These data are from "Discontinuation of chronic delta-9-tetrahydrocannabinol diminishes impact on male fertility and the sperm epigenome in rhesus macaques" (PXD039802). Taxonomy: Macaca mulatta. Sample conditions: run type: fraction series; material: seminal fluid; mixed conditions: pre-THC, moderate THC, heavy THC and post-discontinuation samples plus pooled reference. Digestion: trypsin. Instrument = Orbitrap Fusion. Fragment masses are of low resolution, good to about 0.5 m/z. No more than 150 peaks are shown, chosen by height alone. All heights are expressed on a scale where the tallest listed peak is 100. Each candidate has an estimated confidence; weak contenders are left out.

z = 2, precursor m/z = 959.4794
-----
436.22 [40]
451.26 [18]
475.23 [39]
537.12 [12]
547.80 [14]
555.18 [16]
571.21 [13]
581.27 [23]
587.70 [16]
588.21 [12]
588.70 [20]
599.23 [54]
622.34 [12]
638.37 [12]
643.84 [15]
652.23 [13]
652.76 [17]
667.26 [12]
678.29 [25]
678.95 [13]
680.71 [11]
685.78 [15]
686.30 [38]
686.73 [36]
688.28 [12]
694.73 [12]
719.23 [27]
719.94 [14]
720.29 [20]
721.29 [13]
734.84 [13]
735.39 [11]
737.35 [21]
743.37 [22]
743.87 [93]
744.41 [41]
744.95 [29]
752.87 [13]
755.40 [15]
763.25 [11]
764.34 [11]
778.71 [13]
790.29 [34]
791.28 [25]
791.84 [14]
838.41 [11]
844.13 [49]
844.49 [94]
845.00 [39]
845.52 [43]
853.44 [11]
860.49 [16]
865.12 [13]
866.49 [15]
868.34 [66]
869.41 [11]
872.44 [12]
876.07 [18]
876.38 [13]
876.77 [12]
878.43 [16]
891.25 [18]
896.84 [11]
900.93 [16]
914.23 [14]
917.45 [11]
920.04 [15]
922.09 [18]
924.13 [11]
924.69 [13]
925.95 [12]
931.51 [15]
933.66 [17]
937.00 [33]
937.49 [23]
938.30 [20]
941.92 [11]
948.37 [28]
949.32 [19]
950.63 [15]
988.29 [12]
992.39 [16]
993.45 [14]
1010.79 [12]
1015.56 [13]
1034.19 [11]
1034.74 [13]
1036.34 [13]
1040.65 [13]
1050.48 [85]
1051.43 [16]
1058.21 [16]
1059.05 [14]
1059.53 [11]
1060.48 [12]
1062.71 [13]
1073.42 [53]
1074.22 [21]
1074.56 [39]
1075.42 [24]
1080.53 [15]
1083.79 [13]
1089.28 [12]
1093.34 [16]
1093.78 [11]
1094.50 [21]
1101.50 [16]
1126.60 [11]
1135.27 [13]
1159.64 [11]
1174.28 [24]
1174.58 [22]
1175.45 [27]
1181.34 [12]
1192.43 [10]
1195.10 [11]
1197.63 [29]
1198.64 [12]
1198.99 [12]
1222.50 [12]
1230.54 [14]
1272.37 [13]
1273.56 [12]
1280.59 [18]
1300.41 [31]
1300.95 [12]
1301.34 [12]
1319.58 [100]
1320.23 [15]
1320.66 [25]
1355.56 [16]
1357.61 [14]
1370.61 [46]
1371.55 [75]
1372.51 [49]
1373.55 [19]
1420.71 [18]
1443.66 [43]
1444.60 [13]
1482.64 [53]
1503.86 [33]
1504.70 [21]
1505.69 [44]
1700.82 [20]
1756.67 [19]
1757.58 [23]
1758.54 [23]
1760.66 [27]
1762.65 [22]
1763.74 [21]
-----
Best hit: [+304.2071]-MYPGDVITFDNWR
Probability: 98%
Calculated mass: 1916.9416 Da; Mass error: +1.4 ppm; Share of listed intensity explained: 21%; Bond coverage: 7 of 12; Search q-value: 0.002; Observed mass: 1916.944 Da
Peaks accounted for: 475.23 (y3) | 737.35 (y5) | 838.41 (y6) | 1050.48 (y8) | 1222.50 (y10) | 1319.58 (y11) | 1482.64 (y12) | 436.22 (b1) | 599.23 (b2) | 868.34 (b5) | 1080.53 (b7) | 1443.66 (b10) | 719.23 (y5-18) | 581.27 (b2-18) | 678.29 (b3-18) | 735.39 (b4-18) | 571.21 (a2) | 950.63 (prec-18^2) | 869.41 (b5 M+1) | 1051.43 (y8 M+1) | 1444.60 (b10 M+1)